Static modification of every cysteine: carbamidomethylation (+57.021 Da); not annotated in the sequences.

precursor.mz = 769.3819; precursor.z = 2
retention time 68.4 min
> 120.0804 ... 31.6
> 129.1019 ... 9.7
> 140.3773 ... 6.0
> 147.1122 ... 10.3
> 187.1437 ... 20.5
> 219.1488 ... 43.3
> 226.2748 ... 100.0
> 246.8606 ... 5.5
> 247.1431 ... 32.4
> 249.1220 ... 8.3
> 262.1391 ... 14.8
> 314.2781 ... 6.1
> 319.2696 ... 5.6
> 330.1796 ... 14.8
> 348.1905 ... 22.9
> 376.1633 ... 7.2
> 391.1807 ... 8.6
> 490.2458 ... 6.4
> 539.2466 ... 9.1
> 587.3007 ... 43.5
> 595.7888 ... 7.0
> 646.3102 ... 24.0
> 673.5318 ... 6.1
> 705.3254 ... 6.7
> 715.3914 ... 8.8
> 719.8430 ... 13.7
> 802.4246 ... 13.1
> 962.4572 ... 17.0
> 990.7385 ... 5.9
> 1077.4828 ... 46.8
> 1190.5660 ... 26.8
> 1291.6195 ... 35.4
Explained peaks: y1 (147.1122), y2 (262.1391), y3 (391.1807), y4 (490.2458), y5 (587.3007), y6 (715.3914), y7 (802.4246), y8 (962.4572), y9 (1077.4828), y9++ (539.2466), y10 (1190.5660), y10++ (595.7888), y11 (1291.6195), y11++ (646.3102), y12++ (719.8430), b2 (247.1431), b3 (348.1905), y1-H2O (129.1019), b3-H2O (330.1796), a2 (219.1488), internal FT (249.1220), internal CSK (376.1633), imm F (120.0804)
Peptide candidates:
  VFTIDCSKPVEDK: very strong, 99%
Mods: only the fixed ones
Chemical formula: C67H108N16O23S
Explained intensity: 74%
Species: Chlamydomonas reinhardtii
Measured neutral mass: 1536.749 Da
Order not fixed by the main ion series: none

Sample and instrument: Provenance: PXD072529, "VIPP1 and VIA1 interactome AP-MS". Organisms in this study: Synechocystis sp. PCC 6803 and Chlamydomonas reinhardtii. Conditions of this sample: extract: co-immunoprecipitation eluate, in-gel trypsin digest. For digestion, trypsin was used. Fragmentation was done with HCD.